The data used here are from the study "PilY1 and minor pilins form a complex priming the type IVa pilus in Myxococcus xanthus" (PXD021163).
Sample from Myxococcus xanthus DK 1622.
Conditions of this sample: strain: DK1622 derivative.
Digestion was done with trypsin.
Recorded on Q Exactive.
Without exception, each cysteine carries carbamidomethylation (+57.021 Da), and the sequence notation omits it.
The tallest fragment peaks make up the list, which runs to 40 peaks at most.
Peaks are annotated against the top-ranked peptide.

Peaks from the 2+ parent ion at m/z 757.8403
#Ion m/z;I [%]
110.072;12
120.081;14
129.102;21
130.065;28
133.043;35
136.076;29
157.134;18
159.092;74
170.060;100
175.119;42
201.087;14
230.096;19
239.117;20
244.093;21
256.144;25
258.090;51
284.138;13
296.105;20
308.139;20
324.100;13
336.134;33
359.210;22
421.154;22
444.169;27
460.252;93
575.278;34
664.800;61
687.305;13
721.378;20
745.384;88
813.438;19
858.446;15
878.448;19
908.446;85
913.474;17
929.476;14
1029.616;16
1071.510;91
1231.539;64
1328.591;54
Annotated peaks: y1 +R at 175.12; y4 +TPS at 460.25; y5 +D at 575.28; y7 +GI at 745.38; y8 +Y at 908.45; y9 +Y at 1071.51; y10 +C at 1231.54; y11 +P at 1328.59; y11^2+ at 664.80; b2 +WP at 284.14; b3 +C at 444.17; a2 at 256.14; internal-PC-28 at 230.10; internal-PC at 258.09; internal-CY-28 at 296.11; internal-CY at 324.10; internal-PCY at 421.15; C(cam) immonium at 133.04; Y immonium at 136.08; W immonium at 159.09
Candidate: WPCYYGIDTPSR
Estimated confidence: 99%
PTMs: only the fixed ones; Chemical formula: C69H95N17O20S; Monoisotopic mass: 1513.6660 Da; Precursor mass error: +0.0 ppm; Share of listed intensity explained: 67%; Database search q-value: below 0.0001; Source protein: Amidophosphoribosyltransferase (purF, Q1DDB0); Neutral mass: 1513.666 Da